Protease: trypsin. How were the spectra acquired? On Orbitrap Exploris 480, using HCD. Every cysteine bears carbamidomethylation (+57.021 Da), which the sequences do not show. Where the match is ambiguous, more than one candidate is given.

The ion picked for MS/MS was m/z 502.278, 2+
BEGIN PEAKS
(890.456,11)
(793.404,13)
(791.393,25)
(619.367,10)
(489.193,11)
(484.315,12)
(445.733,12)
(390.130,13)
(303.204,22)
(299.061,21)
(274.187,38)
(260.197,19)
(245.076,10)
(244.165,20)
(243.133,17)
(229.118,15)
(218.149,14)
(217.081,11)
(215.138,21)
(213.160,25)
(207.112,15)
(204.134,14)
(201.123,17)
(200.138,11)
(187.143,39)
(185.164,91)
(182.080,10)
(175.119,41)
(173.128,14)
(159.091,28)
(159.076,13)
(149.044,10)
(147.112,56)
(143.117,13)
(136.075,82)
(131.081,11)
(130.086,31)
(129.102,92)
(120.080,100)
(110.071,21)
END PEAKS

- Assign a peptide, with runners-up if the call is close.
  IVEEMVVGK (0.99)

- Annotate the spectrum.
  y1-18 = 129.10; y1-17 = 130.09; y1 = 147.11; a2 = 185.16; y2 = 204.13; b2 = 213.16; y3 = 303.20; int(EEM) = 390.13; y8^2 = 445.73; y7 = 791.39; y8 = 890.46

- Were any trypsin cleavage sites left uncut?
  No.